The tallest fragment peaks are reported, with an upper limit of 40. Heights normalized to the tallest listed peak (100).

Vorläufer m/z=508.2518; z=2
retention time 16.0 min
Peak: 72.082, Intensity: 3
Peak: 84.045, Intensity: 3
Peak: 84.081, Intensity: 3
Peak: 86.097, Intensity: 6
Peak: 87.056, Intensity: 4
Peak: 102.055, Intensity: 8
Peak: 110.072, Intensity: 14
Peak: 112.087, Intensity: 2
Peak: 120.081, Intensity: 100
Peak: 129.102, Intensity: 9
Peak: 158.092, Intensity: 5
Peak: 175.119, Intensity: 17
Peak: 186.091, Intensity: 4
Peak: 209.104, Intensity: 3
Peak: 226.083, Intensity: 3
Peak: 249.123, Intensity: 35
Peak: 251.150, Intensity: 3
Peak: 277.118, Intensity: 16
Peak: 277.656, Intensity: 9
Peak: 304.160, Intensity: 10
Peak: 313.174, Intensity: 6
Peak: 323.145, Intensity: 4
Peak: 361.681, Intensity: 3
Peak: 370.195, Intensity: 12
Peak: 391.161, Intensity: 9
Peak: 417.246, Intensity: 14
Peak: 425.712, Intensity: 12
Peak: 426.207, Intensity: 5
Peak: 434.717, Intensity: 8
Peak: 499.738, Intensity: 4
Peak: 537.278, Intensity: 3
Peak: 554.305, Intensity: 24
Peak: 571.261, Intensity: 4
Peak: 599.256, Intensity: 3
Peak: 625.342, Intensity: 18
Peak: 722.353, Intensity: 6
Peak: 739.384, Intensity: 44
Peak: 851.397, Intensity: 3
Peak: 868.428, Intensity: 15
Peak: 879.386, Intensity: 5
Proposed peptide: FENAHIER, 99%
Elemental formula: C44H66N14O14
Calculated mass: 1014.4883 Da
Mass error: +0.7 ppm
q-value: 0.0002
Protein match: Elongation factor P (efp, B0MDT4)
Precursor neutral mass: 1014.489 Da
Ion assignments:
84.045 immonium E-H2O
86.097 immonium L/I
87.056 immonium N
102.055 immonium E
110.072 immonium H
112.087 immonium R-NH3
120.081 immonium F
158.092 y1-NH3
175.119 y1
209.104 int. AH
249.123 a2
251.150 int. HI
277.118 b2
277.656 y4++
304.160 y2
313.174 y5++
323.145 int. NAH
361.681 y6-NH3++
370.195 y6++
391.161 b3
417.246 y3
425.712 y7-H2O++
426.207 y7-NH3++
434.717 y7++
499.738 precursor-NH3++
537.278 y4-NH3
554.305 y4
571.261 a5
599.256 b5
625.342 y5
722.353 y6-NH3
739.384 y6
851.397 y7-NH3
868.428 y7

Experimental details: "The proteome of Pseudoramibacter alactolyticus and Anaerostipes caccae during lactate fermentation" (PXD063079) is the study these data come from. The study covers Anaerostipes caccae and Pseudoramibacter alactolyticus. The protease used was trypsin. MS2 spectra: HCD, acquired on Q Exactive.